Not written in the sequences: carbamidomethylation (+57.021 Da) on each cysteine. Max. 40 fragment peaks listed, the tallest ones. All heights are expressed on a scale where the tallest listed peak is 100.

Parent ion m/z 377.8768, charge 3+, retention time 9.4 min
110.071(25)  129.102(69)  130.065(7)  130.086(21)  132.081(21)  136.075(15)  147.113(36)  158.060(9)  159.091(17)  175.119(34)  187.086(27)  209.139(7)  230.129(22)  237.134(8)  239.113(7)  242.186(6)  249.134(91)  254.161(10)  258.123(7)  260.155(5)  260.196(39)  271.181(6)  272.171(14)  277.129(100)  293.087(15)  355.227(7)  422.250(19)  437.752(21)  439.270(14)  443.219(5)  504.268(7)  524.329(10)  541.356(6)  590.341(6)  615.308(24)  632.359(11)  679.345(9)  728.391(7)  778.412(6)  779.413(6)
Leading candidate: AWGGKKEN[+0.9840]LK
Reliability: 99%
Chemical formula: C51H82N14O15; Monoisotopic mass: 1130.6084 Da; Protein: Fructose-bisphosphate aldolase A (ALDOA, P04075); Protein's organism: Homo sapiens
Assignments:
129.102	y1-H2O+
130.086	y1-NH3+
147.113	y1+
159.091	imm(W)
230.129	a2+
242.186	y2-H2O+
258.123	b2+
260.196	y2+
437.752	y8++
504.268	y4+
632.359	y5+

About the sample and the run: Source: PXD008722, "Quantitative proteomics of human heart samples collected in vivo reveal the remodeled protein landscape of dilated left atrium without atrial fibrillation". Biological source: Homo sapiens. Sample conditions: material: right atrium biopsy; clinical group: mitral valve regurgitation; fraction: 9. Proteins were digested with trypsin. Instrument: Q Exactive, HCD.